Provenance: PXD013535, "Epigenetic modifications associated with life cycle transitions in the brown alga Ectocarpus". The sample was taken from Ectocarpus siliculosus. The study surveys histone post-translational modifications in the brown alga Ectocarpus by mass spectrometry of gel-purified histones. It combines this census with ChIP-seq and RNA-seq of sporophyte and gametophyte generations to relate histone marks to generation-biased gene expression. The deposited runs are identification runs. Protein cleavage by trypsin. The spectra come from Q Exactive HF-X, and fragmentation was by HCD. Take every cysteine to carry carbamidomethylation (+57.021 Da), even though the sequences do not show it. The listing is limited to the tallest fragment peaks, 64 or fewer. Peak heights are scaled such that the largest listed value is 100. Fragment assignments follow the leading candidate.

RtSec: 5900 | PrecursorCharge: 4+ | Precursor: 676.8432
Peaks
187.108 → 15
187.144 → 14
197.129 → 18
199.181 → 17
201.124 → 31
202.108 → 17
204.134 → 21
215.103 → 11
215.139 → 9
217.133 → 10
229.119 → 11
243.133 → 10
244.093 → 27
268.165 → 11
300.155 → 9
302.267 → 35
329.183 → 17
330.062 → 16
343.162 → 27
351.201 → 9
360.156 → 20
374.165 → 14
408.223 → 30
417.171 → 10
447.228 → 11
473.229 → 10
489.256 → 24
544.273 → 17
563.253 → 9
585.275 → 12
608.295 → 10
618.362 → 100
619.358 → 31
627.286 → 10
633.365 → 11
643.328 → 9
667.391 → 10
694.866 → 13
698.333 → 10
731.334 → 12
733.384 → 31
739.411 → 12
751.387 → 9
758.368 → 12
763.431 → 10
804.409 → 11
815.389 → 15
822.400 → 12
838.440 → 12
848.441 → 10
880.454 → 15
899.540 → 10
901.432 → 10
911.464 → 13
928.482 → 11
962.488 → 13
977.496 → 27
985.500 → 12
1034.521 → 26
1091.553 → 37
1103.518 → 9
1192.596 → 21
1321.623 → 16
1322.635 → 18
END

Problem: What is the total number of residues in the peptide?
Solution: It has 28 residues.

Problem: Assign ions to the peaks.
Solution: y2-NH3 at 187.108, int. DI-CO at 201.124, y2 at 204.134, int. VD at 215.103, int. IE-CO at 215.139, int. DI at 229.119, int. IE at 243.133, int. GAD at 244.093, int. PLG at 268.165, int. ADI at 300.155, int. AVDG at 343.162, y3 at 351.201, int. PFD at 360.156, int. STNA at 374.165, y4 at 408.223, b5 at 473.229, y9²⁺ at 489.256, b6 at 544.273, y6 at 618.362, y7 at 733.384, b8 at 758.368, b9 at 815.389, y8 at 880.454, b10-NH3 at 911.464, b10 at 928.482, y9 at 977.496, y10 at 1034.521, y11 at 1091.553, y12 at 1192.596, y13 at 1321.623, y13 iso1 at 1322.635

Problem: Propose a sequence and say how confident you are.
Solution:
1. AVSTNAVDGLVGADIETGGPFDPLGFGK, probability 0.99

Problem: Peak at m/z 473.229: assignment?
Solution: m/z 473.229 corresponds to b5, i.e. the first 5 residues (AVSTN), charge 1+.

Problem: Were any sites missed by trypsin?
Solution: No site was missed.

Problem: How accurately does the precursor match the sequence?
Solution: Error in ppm: +1.7 (calculated m/z 676.8421).

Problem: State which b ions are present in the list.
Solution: b5, b6, b8, b9 and b10.